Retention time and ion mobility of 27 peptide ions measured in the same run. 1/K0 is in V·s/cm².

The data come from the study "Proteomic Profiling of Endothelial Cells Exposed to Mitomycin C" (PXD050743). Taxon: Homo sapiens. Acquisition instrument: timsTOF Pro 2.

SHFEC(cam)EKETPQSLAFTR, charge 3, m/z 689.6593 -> 1/K0 0.918, RT 21.6 min
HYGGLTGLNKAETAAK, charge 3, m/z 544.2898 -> 1/K0 0.876, RT 14.4 min
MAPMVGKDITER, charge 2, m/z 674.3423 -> 1/K0 1.008, RT 18.8 min
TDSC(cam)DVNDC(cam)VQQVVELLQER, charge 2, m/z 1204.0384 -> 1/K0 1.233, RT 59.0 min
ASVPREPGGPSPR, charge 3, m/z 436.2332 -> 1/K0 0.764, RT 9.8 min
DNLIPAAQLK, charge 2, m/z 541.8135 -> 1/K0 0.879, RT 31.2 min
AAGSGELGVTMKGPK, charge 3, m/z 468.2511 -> 1/K0 0.827, RT 16.9 min
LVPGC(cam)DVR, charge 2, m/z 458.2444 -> 1/K0 0.797, RT 12.7 min
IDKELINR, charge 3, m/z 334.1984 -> 1/K0 0.697, RT 11.9 min
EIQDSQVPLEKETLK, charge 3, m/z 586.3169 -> 1/K0 0.810, RT 23.8 min
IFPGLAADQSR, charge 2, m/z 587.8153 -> 1/K0 0.893, RT 28.1 min
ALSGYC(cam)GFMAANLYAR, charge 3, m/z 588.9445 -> 1/K0 0.889, RT 47.2 min
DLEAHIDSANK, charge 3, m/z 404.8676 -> 1/K0 0.745, RT 12.7 min
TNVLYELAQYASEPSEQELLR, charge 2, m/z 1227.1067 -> 1/K0 1.292, RT 60.7 min
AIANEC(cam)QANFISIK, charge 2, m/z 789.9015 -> 1/K0 1.063, RT 33.8 min
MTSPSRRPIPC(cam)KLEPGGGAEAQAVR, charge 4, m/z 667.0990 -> 1/K0 0.931, RT 17.4 min
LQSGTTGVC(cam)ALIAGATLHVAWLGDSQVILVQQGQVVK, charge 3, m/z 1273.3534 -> 1/K0 1.243, RT 62.0 min
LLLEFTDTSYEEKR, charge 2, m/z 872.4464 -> 1/K0 1.146, RT 39.1 min
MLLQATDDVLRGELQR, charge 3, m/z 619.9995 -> 1/K0 0.910, RT 44.9 min
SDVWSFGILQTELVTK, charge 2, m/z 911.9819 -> 1/K0 1.140, RT 60.3 min
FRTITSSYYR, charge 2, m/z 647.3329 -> 1/K0 0.955, RT 18.1 min
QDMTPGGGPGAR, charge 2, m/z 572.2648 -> 1/K0 0.848, RT 9.2 min
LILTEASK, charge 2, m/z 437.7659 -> 1/K0 0.780, RT 18.6 min
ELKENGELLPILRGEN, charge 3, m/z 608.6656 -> 1/K0 0.836, RT 43.2 min
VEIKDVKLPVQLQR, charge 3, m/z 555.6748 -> 1/K0 0.873, RT 36.0 min
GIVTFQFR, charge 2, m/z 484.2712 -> 1/K0 0.818, RT 39.7 min
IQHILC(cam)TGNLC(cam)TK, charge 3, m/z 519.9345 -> 1/K0 0.785, RT 21.4 min